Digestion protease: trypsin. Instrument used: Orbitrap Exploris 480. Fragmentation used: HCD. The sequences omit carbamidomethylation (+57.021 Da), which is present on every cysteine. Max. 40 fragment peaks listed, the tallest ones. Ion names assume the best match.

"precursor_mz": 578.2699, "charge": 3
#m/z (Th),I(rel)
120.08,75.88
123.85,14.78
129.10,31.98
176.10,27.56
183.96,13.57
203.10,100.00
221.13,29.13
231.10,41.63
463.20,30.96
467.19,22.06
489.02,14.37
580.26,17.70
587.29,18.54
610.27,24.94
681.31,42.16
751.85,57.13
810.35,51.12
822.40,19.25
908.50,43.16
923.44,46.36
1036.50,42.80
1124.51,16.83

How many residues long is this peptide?
The peptide is 15 residues long.

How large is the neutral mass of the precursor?
1731.788 Da, i.e. (m/z − 1.00728) × 3.

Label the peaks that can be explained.
ion	m/z
y4	463.20
y5	610.27
y6	681.31
y9	1036.50
y10^2	587.29
y13^2	751.85
b2	231.10
b7	810.35
b8	923.44
a2	203.10
internal AEEH	467.19
immonium F	120.08

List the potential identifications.
TEAEEHLLEAFCAGR
Est. probability: 99%
Runners-up: none

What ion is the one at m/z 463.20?
m/z 463.20 is identified as y4, representing the last 4 residues (CAGR), charge 1+.

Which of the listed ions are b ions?
b2, b7 and b8.